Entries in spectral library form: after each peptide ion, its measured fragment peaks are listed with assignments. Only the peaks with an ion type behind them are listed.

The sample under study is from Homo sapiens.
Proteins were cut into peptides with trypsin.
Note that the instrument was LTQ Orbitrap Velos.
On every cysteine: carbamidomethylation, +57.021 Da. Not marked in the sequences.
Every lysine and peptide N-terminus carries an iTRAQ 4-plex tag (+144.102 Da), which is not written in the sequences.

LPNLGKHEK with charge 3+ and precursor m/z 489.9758
[605.870:100] "y8++"
[145.110:32] "tag ion"
[291.219:22] "y1+"
[258.197:15] "b1+"
[110.073:12] "Imm-H"
[500.320:11] "y6++"
[230.202:11] "a1+"
[420.263:8] "y2+"
[443.777:8] "y5++"
[597.360:7] "y8-NH3++"
[654.414:7] "int PNLGK"
[596.863:6] "y8-H2O++"
[886.548:4] "y5+"
[402.252:4] "y2-H2O+"
[404.249:4] "y8+++"
[548.831:3] "y7-NH3++"
[791.476:3] "int PNLGKH"
[484.306:3] "prec-NH3+++"
[325.191:2] "int PNL"
[415.268:2] "y4++"
[456.306:2] "b6++"
[469.295:1] "b3+"
[1113.685:1] "y7+"
[999.634:1] "y6+"
Reliability: very likely, 90%

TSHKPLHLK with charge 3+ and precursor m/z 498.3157
[751.499:100] "y5+"
[404.301:90] "y2+"
[541.361:69] "y3+"
[371.728:48] "b4++"
[110.072:44] "Imm-H"
[291.216:37] "y1+"
[512.352:36] "y6++"
[624.398:34] "y8++"
[476.797:27] "b6++"
[271.184:22] "y3++"
[492.315:22] "prec-H2O+++"
[742.454:20] "b4+"
[545.327:19] "b7++"
[580.882:18] "y7++"
[218.163:16] "a1+"
[246.158:14] "b1+"
[654.443:14] "y4+"
[376.252:12] "y5++"
[442.255:12] "a3+"
[470.250:10] "b3+"
[461.288:7] "int PLHL"
[420.255:6] "b5++"
[620.401:6] "int HKPL"
[714.454:5] "a4+"
Reliability: near certain, 99%